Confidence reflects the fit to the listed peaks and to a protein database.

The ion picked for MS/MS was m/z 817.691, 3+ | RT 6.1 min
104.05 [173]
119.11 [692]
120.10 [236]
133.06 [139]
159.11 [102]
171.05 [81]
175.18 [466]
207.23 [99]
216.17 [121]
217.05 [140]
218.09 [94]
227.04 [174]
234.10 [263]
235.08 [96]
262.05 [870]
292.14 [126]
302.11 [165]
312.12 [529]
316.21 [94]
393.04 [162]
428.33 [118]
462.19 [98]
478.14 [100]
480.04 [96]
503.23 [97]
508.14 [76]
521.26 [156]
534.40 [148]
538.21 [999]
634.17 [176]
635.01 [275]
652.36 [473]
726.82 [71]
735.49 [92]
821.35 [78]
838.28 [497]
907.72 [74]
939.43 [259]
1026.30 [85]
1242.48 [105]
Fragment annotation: y1 175.18; y9²⁺ 534.40; y11²⁺ 634.17; y13²⁺ 735.49; y16²⁺ 907.72; y3-H2O 428.33; b2-H2O 217.05; b3-H2O 316.21; a2 207.23
Top candidate: FSVC(+57.02)GSSQESDSLPNSAHDRDR
Conf.: very likely, 90%
Monoisotopic mass: 2450.0517 Da
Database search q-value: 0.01

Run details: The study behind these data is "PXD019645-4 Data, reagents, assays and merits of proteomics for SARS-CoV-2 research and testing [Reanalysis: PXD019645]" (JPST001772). Cleavage enzyme: trypsin. MS instrument: Orbitrap Fusion Lumos. Fragment m/z values are accurate only to about 0.5.